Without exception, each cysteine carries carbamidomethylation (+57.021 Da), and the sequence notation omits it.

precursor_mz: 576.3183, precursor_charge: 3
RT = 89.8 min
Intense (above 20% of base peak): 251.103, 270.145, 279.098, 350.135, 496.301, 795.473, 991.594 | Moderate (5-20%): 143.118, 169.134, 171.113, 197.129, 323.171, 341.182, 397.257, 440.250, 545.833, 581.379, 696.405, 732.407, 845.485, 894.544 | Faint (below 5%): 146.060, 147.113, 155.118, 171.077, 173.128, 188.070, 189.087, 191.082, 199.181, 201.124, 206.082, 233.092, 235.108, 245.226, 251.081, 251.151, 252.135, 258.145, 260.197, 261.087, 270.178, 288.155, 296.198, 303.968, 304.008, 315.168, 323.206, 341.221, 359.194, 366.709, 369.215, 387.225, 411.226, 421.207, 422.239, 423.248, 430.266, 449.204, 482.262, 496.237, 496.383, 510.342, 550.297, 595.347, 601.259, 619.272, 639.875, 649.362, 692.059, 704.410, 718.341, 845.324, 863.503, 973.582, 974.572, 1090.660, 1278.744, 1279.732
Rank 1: DYAVSTVPVVDALHLK 99%
Formula: C79H127N19O24; Precursor mass error: +1.7 ppm; Explained intensity: 82%; Bond coverage: 13 of 15; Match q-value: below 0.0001; Protein: N(G),N(G)-dimethylarginine dimethylaminohydrolase 1 (DDAH1, P56965); Protein positions: 160-175; Organism: Bos taurus; Order taken from the database: D1-Y2, S5-T6
Peak assignments:
251.103: a2
991.594: y9
279.098: b2
496.301: y9^2+
350.135: b3
795.473: y7
270.145: internal-VST-18
696.405: y6
169.134: internal-VP-28
197.129: internal-VP
894.544: y8
143.118: internal-AV-28
581.379: y5
171.113: internal-AV
397.257: y3
545.833: y10^2+
171.077: internal-ST-18
288.155: internal-VST
173.128: internal-TV-28
1090.660: y10
973.582: y9-18
359.194: internal-AVST
449.204: b4
510.342: y4
189.087: internal-ST
251.151: internal-LH
296.198: internal-VPV
260.197: y2
718.341: b7-18
258.145: internal-AVS
619.272: b6-18
595.347: internal-PVVDAL
1278.744: y12
261.087: b2-18
974.572: y9-17
421.207: a4
482.262: internal-PVVDA
201.124: internal-TV
411.226: internal-PVVD
147.113: y1
387.225: internal-VSTV
235.108: internal-YA
639.875: y12^2+

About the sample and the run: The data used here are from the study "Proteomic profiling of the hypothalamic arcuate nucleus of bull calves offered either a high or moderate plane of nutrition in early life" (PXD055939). The sample is from Bos taurus. Tissue homogenised with beads, protein extracted and digested with the PreOmics iST kit; peptides in 3% acetonitrile/0.1% formic acid analysed by label-free nanoLC-MS/MS on an M-Class UPLC coupled to a Q Exactive HF-X; MaxQuant/Andromeda search. Experimental condition: material: hypothalamic arcuate nucleus. The peptides result from digestion with trypsin. MS2 fragmentation method: HCD.